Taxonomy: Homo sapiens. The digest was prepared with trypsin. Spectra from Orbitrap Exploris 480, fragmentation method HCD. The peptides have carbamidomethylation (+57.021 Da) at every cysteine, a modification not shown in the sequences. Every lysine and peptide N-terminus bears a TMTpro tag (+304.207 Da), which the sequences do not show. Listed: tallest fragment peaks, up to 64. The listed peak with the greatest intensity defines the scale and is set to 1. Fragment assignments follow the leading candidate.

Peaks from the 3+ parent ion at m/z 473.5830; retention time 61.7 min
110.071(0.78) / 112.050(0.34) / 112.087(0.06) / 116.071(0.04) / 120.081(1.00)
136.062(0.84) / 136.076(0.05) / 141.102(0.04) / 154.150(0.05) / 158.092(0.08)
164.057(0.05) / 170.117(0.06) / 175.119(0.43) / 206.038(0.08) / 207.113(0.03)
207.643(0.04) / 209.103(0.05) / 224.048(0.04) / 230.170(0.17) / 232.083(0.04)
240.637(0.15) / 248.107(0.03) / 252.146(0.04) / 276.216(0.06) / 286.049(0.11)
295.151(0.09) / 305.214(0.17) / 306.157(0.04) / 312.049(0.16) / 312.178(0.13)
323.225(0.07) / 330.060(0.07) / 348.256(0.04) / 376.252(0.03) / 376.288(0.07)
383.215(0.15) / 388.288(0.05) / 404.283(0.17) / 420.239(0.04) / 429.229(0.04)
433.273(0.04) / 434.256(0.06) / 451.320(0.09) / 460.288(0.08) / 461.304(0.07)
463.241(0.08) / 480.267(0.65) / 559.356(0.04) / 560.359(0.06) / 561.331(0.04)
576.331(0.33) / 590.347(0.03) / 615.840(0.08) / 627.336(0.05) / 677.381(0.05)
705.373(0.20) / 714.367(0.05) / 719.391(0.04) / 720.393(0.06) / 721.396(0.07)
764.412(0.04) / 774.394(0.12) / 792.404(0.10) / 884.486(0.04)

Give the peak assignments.
110.071 Imm-H, 112.087 Imm-R-NH3, 120.081 Imm-F, 158.092 y1-NH3, 175.119 y1, 209.103 internal-AH, 240.637 y4++, 295.151 y2-NH3, 305.214 intact tag, 306.157 internal-PAH, 312.178 y2, 376.288 a1, 383.215 y3, 404.283 b1, 461.304 b2, 463.241 y4-NH3, 480.267 y4, 576.331 b3, 627.336 y5, 677.381 a4, 705.373 b4, 714.367 y6, 764.412 a5, 774.394 b5-H2O, 792.404 b5

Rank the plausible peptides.
VGDESFPAHR
Probability: 99%
Probably co-isolated: EVGEHVVSVR, charge 3, m/z 472.27; its peaks: 460.288 y4, 559.356 y5, 590.347 b3, 719.391 b4